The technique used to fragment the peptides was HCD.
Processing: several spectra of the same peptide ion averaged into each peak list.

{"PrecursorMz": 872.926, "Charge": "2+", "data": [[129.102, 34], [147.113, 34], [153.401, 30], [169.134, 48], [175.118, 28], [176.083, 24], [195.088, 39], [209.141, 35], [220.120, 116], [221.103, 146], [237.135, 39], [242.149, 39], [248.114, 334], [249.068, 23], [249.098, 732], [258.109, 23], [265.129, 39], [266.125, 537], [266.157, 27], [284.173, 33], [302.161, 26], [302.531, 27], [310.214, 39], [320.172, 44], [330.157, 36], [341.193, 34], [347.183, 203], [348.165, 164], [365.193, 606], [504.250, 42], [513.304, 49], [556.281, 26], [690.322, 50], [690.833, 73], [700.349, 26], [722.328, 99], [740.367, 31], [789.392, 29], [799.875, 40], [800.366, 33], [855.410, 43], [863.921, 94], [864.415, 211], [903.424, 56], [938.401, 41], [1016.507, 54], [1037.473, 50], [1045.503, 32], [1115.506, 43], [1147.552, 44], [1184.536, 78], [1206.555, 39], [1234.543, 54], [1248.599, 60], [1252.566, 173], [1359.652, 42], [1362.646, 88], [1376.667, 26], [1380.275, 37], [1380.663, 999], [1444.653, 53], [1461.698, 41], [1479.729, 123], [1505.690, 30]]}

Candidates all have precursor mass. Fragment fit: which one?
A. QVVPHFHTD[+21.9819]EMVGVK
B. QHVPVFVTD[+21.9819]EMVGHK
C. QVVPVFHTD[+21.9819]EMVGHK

Final answer: B, QHVPVFVTD[+21.9819]EMVGHK. Ion matches (b and y): 4 for A, 16 for B and 8 for C.

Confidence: firm, 99%
Annotation: 147.113 is y1+, 284.173 is y2+, 341.193 is y3+, 700.349 is y6+, 938.401 is y8+, 1037.473 is y9+, 1184.536 is y10+, 1380.663 is y12+, 690.833 is y12++, 1479.729 is y13+, 740.367 is y13++, 266.125 is b2+, 365.193 is b3+, 1045.503 is b9+, 1461.698 is b13+, 799.875 is b14++, 129.102 is y1-H2O+, 266.157 is y2-H2O+, 1362.646 is y12-H2O+, 248.114 is b2-H2O+, 249.098 is b2-NH3+, 347.183 is b3-H2O+, 348.165 is b3-NH3+, 1444.653 is b13-NH3+, 863.921 is precursor-H2O++, 864.415 is precursor-NH3++, 195.088 is int. GH, 209.141 is int. HV-CO, 237.135 is int. HV, 800.366 is b14++ isotope